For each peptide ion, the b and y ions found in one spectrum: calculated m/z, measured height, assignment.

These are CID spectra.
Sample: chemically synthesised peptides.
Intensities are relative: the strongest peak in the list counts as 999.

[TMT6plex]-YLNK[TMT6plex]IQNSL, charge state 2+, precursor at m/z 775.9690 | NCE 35
393.234	180	b1
461.235	10	y4
489.313	290	b4++
506.318	140	b2
523.314	20	y7++
545.855	280	b5++
574.320	10	y5
609.884	519	b6++
620.361	80	b3
666.906	999	b7++
710.422	879	b8++
931.577	90	y6
977.618	120	b4
1045.620	220	y7
1090.703	170	b5
1158.704	220	y8
1218.761	40	b6

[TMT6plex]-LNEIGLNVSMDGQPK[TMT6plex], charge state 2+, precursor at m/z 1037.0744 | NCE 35
343.254	70	b1
376.276	120	y1
457.297	100	b2
473.328	979	y2
586.340	450	b3
601.387	20	y3
602.813	20	y9++
658.409	999	y4
659.355	200	y10++
699.424	320	b4
744.408	10	y12++
756.445	270	b5
773.435	150	y5
865.951	10	y14++
869.529	260	b6
904.476	180	y6
983.572	390	b7
991.508	400	y7
1082.641	320	b8
1090.576	130	y8
1169.673	140	b9
1204.619	240	y9
1300.713	60	b10
1317.703	80	y10
1374.725	340	y11
1415.740	979	b11
1472.762	60	b12
1487.809	160	y12
1600.820	420	b13
1616.852	30	y13
1697.873	30	b14
1730.894	70	y14

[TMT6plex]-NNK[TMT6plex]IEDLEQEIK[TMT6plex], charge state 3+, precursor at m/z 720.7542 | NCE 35
344.213	20	b1
376.276	210	y1
408.261	30	b3++
458.256	10	b2
489.360	170	y2
529.324	160	b5++
586.837	999	b6++
616.832	10	y8++
618.402	80	y3
643.379	140	b7++
673.374	10	y9++
707.901	250	b8++
746.461	120	y4
771.930	140	b9++
815.514	20	b3
836.451	290	b10++
852.003	20	y10++
875.504	60	y5
892.993	120	b11++
909.025	80	y11++
988.588	310	y6
1057.641	10	b5
1103.615	50	y7
1172.668	10	b6
1232.657	10	y8
1285.752	120	b7

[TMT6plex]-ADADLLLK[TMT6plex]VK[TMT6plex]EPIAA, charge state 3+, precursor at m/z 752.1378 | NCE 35
301.207	30	b1
371.229	20	y4
416.234	120	b2
487.271	30	b3
602.298	300	b4
649.908	250	b8++
657.431	80	y8++
699.442	999	b9++
713.974	100	y9++
715.382	90	b5
770.516	30	y10++
827.058	400	y11++
828.466	180	b6
857.529	100	y6
878.071	110	b10++
884.571	30	y12++
920.090	190	y13++
941.551	60	b7
942.592	170	b11++
956.598	110	y7
977.603	60	y14++
991.119	10	b12++
1047.661	20	b13++
1313.856	20	y8
1397.877	10	b9

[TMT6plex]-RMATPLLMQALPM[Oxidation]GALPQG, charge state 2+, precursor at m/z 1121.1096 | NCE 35
386.271	10	b1
414.235	30	y4
517.312	20	b2
588.349	50	b3
671.880	120	b10++
689.397	90	b4
728.422	140	b11++
786.449	430	b5
850.467	60	b13++
878.977	20	b14++
899.533	140	b6
914.496	579	b15++
971.038	999	b16++
1012.617	150	b7
1019.564	40	b17++
1083.594	260	b18++
1098.561	40	y11
1143.658	100	b8
1229.602	20	y12
1271.717	120	b9
1342.754	180	b10
1455.838	759	b11
1552.823	50	y15
1827.984	40	b15
1941.068	190	b16

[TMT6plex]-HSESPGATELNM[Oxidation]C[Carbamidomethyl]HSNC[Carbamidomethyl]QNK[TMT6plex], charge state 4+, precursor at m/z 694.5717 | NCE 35
309.692	50	y3++
335.672	20	b4++
367.229	40	b1
376.276	90	y1
384.198	40	b5++
389.708	70	y4++
412.709	170	b6++
426.196	10	y8+++
448.227	290	b7++
454.261	10	b2
475.207	20	y9+++
490.319	340	y2
498.751	120	b8++
513.222	70	y10+++
550.916	100	y11+++
558.775	90	y7++
563.272	779	b9++
583.304	140	b3
593.931	70	y12+++
599.601	50	b14+++
618.377	130	y3
619.814	490	b10++
627.613	220	y13+++
628.612	60	b15+++
638.790	240	y8++
651.292	220	y14+++
666.626	60	b16+++
670.336	370	b4
676.836	999	b11++
702.650	60	y16+++
712.308	240	y9++
719.970	210	b17+++
731.661	180	y17+++
750.354	210	b12++
762.656	170	b18+++
767.389	20	b5
769.329	849	y10++
774.675	10	y18+++
778.408	30	y4
800.670	210	b19+++
803.686	10	y19+++
824.410	50	b6
825.871	609	y11++
830.369	50	b13++
890.392	290	y12++
892.451	90	y5
895.447	130	b7
898.898	40	b14++
940.916	330	y13++
942.414	90	b15++
976.435	50	y14++
979.483	50	y6
996.495	50	b8
999.436	170	b16++
1004.945	60	y15++
1053.472	10	y16++
1079.451	40	b17++
1125.537	20	b9